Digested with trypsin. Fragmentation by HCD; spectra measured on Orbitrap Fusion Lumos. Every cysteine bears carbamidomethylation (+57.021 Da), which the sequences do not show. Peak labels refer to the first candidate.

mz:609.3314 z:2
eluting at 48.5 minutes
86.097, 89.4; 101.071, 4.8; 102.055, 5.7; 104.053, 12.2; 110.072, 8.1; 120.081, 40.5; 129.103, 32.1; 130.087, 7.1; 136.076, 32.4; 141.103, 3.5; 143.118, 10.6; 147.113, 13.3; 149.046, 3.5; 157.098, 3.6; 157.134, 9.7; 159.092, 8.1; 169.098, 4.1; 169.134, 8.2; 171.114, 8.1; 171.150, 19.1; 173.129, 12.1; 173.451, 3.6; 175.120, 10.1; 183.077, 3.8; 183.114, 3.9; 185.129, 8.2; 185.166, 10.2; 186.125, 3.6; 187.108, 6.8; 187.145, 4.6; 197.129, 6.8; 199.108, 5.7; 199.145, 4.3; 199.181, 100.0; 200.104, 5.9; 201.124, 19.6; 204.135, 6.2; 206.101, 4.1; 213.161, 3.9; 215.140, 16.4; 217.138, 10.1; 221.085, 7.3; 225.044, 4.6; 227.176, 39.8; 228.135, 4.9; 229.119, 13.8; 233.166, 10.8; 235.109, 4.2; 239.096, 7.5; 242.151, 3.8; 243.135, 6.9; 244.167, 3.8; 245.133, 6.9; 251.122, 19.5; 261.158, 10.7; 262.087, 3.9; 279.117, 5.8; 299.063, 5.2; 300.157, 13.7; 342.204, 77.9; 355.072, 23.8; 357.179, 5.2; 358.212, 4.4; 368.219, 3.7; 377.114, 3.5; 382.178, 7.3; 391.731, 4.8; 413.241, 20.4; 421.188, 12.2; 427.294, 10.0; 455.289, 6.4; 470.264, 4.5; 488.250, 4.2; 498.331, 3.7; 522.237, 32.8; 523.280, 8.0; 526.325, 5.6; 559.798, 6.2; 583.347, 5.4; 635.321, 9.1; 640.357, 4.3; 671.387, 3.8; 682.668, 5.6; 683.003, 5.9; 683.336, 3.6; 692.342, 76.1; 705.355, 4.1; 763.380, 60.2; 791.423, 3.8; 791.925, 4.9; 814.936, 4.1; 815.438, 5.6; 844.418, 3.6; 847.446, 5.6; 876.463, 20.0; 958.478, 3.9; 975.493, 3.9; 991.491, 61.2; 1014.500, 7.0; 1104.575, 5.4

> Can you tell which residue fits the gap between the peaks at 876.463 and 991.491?
Observed 115.028, residue mass 115.027, matched to aspartate (D).

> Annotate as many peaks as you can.
147.113 y1 +K; 261.158 y2 +N; 421.188 y3 +C; 522.237 y4 +T; 635.321 y5 +I; 692.342 y6 +G; 763.380 y7 +A; 876.463 y8 +L; 991.491 y9 +D; 1104.575 y10 +L; 227.176 b2 +LL; 342.204 b3 +D; 455.289 b4 +L; 526.325 b5 +A; 583.347 b6 +G; 129.103 y1-H2O; 130.087 y1-NH3; 199.181 a2; 427.294 a4; 498.331 a5; 143.118 internal-GI-CO; 157.134 internal-LA-CO; 171.114 internal-GI; 185.129 internal-LA; 187.145 internal-IT-CO; 197.129 internal-IT-H2O; 201.124 internal-LD-CO; 215.140 internal-IT; 229.119 internal-LD; 242.151 internal-LAG; 262.087 internal-TC; 300.157 internal-DLA; 357.179 internal-DLAG; 413.241 internal-LDLA; 86.097 imm(L/I)

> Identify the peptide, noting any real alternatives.
LLDLAGITCNK
Estimated confidence: high

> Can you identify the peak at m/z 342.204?
The signal at m/z 342.204 corresponds to b3, namely the first 3 residues (LLD), charge 1+.